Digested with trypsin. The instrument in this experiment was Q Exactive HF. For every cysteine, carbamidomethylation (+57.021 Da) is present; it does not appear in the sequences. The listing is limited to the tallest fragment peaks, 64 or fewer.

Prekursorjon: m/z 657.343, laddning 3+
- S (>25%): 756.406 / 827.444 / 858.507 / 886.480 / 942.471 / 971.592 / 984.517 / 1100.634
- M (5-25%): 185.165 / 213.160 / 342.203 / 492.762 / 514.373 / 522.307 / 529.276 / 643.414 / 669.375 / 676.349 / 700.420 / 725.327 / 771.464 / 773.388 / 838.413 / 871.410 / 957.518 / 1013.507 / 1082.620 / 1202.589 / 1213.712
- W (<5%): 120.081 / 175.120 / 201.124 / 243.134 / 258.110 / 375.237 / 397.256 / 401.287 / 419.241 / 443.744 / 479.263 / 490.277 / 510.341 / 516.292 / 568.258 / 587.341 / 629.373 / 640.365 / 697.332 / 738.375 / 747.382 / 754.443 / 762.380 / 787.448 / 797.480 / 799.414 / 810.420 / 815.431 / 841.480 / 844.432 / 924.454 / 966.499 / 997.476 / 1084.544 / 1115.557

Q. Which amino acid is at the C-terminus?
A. Arginine, i.e. R.

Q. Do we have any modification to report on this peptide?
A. Nope.

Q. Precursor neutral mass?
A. In daltons, 1969.007, from (m/z − 1.00728) × 3.

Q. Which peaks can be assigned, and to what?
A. y8 at 942.471 | y6 at 756.406 | y7 at 827.444 | b9 at 886.480 | y9 at 1013.507 | y5 at 669.375 | y4 at 522.307 | b10 at 957.518 | b7 at 700.420 | y8-18 at 924.454 | b9^2+ at 443.744 | b6 at 629.373 | y10 at 1084.544 | y7-17 at 810.420 | b4 at 419.241 | y1 at 175.120 | y3 at 375.237 | internal-AAD at 258.110 | b10^2+ at 479.263 | b5 at 516.292 | imm F at 120.081

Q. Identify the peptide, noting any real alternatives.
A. LPHAPLAADAADASFFVTR, near certain
Likely co-fragmented peptide: VLELSQEILIR [z=2] - b2 at 213.160 | b3 at 342.203 | y3 at 401.287 | y4 at 514.373 | y5 at 643.414 | y7 at 858.507 | y8 at 971.592 | y9 at 1100.634 | y10 at 1213.712